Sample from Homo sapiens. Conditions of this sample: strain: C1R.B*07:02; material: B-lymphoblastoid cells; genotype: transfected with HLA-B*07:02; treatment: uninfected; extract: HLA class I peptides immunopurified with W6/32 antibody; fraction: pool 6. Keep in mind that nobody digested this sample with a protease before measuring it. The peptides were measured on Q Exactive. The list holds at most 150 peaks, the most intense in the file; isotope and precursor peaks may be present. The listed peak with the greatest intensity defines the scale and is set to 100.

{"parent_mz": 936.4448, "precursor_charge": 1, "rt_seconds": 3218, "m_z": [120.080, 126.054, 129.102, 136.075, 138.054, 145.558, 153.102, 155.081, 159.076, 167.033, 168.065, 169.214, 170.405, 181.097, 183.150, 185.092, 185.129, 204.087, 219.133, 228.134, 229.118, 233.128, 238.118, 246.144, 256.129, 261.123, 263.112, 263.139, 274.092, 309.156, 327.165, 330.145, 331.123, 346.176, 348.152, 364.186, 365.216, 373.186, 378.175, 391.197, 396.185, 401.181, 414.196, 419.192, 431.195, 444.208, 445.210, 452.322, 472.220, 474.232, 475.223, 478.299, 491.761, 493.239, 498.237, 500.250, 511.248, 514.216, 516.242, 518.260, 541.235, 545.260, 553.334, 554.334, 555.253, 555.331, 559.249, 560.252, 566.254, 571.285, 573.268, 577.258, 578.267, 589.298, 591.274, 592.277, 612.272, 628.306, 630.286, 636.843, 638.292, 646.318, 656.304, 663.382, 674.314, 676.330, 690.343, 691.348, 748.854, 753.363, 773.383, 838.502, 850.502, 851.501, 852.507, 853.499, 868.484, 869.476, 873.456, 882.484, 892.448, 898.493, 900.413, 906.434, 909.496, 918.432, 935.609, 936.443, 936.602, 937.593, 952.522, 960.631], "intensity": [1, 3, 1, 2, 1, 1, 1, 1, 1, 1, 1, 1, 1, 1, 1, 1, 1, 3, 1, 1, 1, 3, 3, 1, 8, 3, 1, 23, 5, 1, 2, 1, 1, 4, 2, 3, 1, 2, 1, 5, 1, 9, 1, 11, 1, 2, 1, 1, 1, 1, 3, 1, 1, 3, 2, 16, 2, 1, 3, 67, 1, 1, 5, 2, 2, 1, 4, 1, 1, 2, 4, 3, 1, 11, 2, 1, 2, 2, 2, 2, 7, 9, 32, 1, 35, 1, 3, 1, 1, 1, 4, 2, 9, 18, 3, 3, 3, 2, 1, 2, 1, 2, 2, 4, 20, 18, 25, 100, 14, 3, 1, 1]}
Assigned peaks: y2 +PF at 263.139 | y3 +T at 364.186 | y5 +PG at 518.260 | y6 +A at 589.298 | y7 +S at 676.330 | y8 +P at 773.383 | b2 +YP at 261.123 | b3 +S at 348.152 | b4 +A at 419.192 | b5 +P at 516.242 | b6 +G at 573.268 | b7 +T at 674.314 | y3-H2O at 346.176 | y5-H2O at 500.250 | y6-H2O at 571.285 | b4-H2O at 401.181 | b5-H2O at 498.237 | b6-H2O at 555.253 | b7-H2O at 656.304 | b8-H2O at 753.363 | a2 at 233.128 | a4 at 391.197 | a7 at 646.318 | prec-H2O at 918.432 | prec at 936.443 | internal PG at 155.081 | internal SA at 159.076 | internal PS at 185.092 | internal PSA-H2O at 238.118 | internal PSA at 256.129 | internal APGT at 327.165 | internal PSAPGT at 511.248 | immonium F at 120.080 | immonium Y at 136.075
Assignment: YPSAPGTPF
Estimated probability: 0.99
Other candidates: n/a
Mods: none
Elemental formula: C45H61N9O13
Calculated mass: 935.4389 Da
Mass error: -1.5 ppm
Organism: Homo sapiens
Neutral mass: 935.438 Da